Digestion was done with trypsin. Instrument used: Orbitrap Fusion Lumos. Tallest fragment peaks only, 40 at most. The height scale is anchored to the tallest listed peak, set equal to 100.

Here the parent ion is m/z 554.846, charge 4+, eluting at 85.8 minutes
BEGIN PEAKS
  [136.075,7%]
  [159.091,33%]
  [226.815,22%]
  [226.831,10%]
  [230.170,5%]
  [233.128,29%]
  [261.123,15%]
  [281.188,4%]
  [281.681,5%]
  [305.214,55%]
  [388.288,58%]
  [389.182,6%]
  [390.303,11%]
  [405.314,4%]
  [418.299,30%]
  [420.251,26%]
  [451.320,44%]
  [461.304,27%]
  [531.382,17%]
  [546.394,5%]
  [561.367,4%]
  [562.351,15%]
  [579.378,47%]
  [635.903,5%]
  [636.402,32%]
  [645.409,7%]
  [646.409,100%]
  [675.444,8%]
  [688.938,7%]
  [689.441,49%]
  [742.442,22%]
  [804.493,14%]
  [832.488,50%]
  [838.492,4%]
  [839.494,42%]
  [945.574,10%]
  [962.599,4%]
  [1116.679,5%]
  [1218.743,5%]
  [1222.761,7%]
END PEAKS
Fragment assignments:
451.320 y1 +K[TMTpro]
579.378 y2 +Q
742.442 y3 +Y
839.494 y4 +P
420.251 y4++
636.402 y5++ +K[TMTpro]
418.299 b1 +[TMTpro]-I
531.382 b2 +L
646.409 b3 +D
832.488 b4 +W
945.574 b5 +I
689.441 b6++ +K[TMTpro]
561.367 y2-H2O
562.351 y2-NH3
281.681 y2-NH3++
390.303 a1
804.493 a4
233.128 PY-CO internal
261.123 PY internal
389.182 PYQ internal
546.394 IK[TMTpro] internal
136.075 imm(Y)
159.091 imm(W)
305.214 tag ion
ID: [TMTpro]-ILDWIK[TMTpro]PYQK[TMTpro]
Confidence in the match: 99%
Modified residues: a TMTpro tag on the N-terminus, a TMTpro tag on K6 and a TMTpro tag on K10
Theoretical neutral mass: 2215.3550 Da
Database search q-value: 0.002